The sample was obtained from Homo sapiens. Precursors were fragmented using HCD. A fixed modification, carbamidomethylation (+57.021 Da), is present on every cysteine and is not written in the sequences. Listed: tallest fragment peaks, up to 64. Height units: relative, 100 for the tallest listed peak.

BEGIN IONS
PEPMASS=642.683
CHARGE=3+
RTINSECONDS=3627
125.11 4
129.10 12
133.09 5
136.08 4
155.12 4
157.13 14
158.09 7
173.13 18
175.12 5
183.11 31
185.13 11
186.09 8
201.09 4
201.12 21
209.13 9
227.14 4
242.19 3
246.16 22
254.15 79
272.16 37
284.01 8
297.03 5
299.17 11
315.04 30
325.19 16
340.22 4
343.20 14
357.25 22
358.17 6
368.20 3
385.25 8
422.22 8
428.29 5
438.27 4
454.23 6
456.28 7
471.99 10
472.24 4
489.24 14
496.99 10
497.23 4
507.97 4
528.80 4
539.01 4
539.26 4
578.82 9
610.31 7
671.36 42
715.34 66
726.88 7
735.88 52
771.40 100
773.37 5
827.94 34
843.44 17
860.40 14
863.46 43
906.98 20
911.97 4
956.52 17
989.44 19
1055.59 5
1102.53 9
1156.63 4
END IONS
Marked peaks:
  771.40 y15²⁺
  254.15 b3-H2O
  715.34 y7
  735.88 y14²⁺
  863.46 y17²⁺
  671.36 y13²⁺
  272.16 b3
  827.94 y16²⁺
  183.11 b2-H2O
  246.16 y2
  357.25 a4
  201.12 b2
  906.98 y18²⁺
  173.13 a2
  956.52 y9
  843.44 y8
  489.24 y5
  157.13 AL-CO internal
  343.20 SALA internal
  185.13 AL internal
  578.82 y11²⁺
  385.25 b4
  186.09 GQ internal
  422.22 y8²⁺
  456.28 b5
  726.88 y14-H2O²⁺
  158.09 y1-NH3
  358.17 y7²⁺
  1055.59 y10
  428.29 a5
  175.12 y1
  1156.63 y11
  201.09 AE internal
  438.27 b5-H2O
  242.19 LK internal
Putative IDs:
1) LSALAEGQTVLKPEGGEAR, 99%
Modified residues: none
Monoisotopic mass: 1925.0218 Da
Source protein: E3 ubiquitin-protein ligase RNF19B (RNF19B, Q6ZMZ0)
Position in protein: 713-731
Protein's organism: Homo sapiens
Neutral mass: 1925.027 Da
Order taken from the database: G7-Q8, P13-E14, G15-E17